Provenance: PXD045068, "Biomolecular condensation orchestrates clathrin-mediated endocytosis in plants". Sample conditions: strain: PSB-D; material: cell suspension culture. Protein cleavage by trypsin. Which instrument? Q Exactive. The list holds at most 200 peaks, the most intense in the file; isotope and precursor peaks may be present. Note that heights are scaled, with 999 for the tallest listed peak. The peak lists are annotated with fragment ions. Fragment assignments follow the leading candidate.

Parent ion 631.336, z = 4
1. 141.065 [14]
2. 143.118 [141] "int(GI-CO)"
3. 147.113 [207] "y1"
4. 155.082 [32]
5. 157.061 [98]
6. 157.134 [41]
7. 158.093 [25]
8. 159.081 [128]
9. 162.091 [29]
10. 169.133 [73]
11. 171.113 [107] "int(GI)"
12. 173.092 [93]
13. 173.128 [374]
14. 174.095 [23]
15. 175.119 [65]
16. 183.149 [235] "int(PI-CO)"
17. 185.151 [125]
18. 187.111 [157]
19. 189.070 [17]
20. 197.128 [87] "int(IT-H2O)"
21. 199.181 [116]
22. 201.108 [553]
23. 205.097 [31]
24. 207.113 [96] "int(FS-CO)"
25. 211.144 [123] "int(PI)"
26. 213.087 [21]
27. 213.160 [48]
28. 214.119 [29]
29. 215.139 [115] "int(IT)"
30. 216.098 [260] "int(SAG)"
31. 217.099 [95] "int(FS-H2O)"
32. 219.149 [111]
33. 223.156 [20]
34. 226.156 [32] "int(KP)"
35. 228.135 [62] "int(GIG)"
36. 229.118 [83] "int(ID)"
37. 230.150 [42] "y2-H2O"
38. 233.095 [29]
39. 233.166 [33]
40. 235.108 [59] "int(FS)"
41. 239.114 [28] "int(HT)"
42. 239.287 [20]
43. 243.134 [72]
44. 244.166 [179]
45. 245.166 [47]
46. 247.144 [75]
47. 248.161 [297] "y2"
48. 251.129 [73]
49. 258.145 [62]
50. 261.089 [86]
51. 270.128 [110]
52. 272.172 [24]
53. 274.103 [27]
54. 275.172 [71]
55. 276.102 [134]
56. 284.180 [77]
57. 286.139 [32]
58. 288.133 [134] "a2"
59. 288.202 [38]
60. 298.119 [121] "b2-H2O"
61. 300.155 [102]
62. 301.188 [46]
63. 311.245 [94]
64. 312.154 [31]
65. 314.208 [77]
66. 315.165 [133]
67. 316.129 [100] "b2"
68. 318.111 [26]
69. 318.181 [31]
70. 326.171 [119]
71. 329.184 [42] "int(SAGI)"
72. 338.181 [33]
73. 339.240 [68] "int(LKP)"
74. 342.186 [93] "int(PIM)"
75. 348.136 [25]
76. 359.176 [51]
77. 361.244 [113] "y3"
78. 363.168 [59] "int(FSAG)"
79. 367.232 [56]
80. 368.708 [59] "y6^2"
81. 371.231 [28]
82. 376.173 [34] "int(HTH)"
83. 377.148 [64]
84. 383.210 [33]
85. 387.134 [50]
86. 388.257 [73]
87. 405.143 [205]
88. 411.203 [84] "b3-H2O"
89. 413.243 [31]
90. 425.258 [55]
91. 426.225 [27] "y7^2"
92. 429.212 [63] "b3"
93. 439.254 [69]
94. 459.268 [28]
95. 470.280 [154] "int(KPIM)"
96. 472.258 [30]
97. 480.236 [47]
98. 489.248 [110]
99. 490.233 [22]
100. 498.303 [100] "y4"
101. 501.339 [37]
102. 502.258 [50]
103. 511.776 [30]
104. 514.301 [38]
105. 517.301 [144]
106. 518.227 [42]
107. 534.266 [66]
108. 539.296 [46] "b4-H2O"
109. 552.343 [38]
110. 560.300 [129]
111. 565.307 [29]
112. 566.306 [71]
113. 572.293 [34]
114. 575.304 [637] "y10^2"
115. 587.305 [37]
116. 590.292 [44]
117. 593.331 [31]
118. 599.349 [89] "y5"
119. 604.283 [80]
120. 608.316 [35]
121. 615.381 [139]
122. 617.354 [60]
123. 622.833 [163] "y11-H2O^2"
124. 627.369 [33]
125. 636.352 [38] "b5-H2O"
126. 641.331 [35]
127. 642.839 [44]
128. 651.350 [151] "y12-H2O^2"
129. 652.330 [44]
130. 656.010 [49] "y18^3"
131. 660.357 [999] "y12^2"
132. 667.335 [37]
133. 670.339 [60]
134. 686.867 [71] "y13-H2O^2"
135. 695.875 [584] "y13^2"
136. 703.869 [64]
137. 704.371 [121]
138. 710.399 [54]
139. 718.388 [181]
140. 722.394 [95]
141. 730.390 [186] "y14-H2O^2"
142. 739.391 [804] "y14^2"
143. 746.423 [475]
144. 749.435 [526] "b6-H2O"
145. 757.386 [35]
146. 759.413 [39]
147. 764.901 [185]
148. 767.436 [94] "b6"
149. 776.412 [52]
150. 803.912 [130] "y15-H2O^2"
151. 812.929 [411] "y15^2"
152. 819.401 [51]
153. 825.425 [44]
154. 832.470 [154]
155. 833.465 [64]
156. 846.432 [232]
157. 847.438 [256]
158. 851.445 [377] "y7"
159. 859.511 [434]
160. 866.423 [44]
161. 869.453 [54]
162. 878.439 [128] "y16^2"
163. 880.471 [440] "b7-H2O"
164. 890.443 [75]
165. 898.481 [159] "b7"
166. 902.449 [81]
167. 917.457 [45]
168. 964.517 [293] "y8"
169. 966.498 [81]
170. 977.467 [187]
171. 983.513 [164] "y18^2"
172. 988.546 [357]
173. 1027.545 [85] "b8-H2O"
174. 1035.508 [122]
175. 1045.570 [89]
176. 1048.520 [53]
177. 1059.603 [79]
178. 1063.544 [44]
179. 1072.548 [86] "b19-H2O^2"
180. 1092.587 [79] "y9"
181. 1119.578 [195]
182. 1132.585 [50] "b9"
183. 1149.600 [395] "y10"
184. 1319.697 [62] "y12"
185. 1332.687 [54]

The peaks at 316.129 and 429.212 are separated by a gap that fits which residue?
The separation is 113.083, consistent with leucine or isoleucine (L/I) at residue mass 113.084.

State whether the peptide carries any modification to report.
None.

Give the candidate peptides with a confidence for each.
EWLKPIMFSAGIGQIDHTHITK
Reliability: 0.99
Another precursor seems to contribute: TVYPVELLSADGISYHK/3 at m/z 631.33, with y4 534.266, y6 704.371, y7 819.401, y9 977.467